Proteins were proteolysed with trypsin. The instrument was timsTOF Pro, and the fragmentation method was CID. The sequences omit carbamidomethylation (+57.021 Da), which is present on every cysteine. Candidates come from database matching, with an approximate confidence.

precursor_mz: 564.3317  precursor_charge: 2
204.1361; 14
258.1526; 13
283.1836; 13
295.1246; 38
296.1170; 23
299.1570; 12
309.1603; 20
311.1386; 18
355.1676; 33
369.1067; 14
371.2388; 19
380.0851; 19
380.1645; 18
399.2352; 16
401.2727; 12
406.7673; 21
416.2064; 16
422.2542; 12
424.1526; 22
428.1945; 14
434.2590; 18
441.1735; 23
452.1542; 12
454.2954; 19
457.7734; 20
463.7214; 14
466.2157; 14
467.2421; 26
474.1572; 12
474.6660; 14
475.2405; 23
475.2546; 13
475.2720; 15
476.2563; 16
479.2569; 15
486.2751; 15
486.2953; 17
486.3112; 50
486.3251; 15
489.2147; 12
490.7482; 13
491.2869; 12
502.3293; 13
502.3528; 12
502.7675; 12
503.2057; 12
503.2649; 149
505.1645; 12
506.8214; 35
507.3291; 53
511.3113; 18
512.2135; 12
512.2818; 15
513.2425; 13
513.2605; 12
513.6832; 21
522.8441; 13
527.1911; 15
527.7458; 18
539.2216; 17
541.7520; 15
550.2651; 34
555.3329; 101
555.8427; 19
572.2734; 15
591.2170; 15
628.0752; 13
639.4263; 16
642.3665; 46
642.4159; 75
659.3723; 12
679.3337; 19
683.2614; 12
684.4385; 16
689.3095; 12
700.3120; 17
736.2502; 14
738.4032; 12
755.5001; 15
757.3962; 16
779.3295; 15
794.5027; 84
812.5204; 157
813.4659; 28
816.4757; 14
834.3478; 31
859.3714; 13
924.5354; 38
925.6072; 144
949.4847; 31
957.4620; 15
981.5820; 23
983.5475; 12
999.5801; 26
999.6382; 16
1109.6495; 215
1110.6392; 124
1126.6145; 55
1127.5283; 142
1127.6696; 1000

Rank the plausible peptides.
N[+0.9840]SIGIRPGKGK [99%]

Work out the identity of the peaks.
204.1361: y2
355.1676: b4-H2O
406.7673: y8++
486.3112: y5
491.2869: b10++
506.8214: y10++
555.3329: prec-H2O++
642.3665: b6
642.4159: y6
755.5001: y7
812.5204: y8
924.5354: b9
925.6072: y9
1127.6696: prec